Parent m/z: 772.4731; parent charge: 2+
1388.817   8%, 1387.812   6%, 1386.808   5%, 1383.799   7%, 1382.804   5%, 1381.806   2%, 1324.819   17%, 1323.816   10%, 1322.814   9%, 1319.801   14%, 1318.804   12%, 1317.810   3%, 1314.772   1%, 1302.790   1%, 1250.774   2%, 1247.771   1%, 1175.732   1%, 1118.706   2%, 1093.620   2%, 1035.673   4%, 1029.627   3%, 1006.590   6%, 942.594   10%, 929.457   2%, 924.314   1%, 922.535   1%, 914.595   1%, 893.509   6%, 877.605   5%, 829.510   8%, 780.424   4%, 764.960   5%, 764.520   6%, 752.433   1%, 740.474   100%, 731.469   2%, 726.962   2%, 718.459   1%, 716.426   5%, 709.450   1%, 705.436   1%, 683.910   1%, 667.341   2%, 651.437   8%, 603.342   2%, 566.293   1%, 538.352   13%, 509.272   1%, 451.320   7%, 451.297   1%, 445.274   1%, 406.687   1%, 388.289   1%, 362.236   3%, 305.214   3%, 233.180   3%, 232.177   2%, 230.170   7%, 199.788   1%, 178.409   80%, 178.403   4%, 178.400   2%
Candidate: [TMTpro]-GM[Oxidation]GTLLISK[TMTpro] (prob. 0.50); else [TMTpro]-GM[Oxidation]GTLLLSK[TMTpro] (prob. 0.50)
Mass alone cannot separate the I and L versions.
Observed mass: 1542.932 Da
Matched peaks (best match):
305.214,whole tag
362.236,b1
445.274,b2-CH4SO
451.320,y1
509.272,b2
538.352,y2
566.293,b3
603.342,b4-CH4SO
651.437,y3
667.341,b4
716.426,b5-CH4SO
740.474,precursor-CH4SO^2
752.433,a5
764.520,y4
780.424,b5
829.510,b6-CH4SO
877.605,y5
893.509,b6
942.594,b7-CH4SO
1006.590,b7
1029.627,b8-CH4SO
1035.673,y7
1093.620,b8
1118.706,y8-CH4SO

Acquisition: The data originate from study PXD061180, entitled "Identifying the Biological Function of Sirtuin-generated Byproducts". The sample under study is from Homo sapiens. Experimental condition: strain: HCT116; material: cell lysate; extract: soluble fraction after 48-58 °C heat gradient; multiplexed treatments: water control, O-acetyl-ADP-ribose, ADP-ribose, nicotinamide, NAD, AMP (1 mM each). Digestion protease: trypsin. The peptide ions were fragmented by HCD; the mass spectrometer was Orbitrap Fusion Lumos.